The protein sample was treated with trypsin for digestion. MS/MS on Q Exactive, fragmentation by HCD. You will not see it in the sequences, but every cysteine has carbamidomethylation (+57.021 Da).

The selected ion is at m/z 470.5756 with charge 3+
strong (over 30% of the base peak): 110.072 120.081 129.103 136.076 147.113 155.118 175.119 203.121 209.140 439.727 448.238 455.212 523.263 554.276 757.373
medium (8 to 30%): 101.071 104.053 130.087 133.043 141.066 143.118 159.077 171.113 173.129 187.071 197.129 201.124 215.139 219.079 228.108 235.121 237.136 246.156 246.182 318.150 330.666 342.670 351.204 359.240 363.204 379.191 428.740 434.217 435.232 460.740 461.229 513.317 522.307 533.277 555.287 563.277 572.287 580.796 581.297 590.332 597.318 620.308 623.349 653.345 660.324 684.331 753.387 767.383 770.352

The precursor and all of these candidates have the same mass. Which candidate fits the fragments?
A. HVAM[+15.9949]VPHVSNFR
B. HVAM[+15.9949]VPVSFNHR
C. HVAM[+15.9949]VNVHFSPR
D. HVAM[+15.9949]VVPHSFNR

(D)

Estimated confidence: near certain
Annotation:
104.053,M immonium
110.072,H immonium
120.081,F immonium
175.119,y1
209.140,a2
228.108,b4^2
237.136,b2
318.150,VAM[+15.9949] internal
330.666,y5^2
379.191,y6^2
435.232,b8-18^2
455.212,b4
523.263,y4
554.276,b5
653.345,b6
660.324,y5
757.373,y6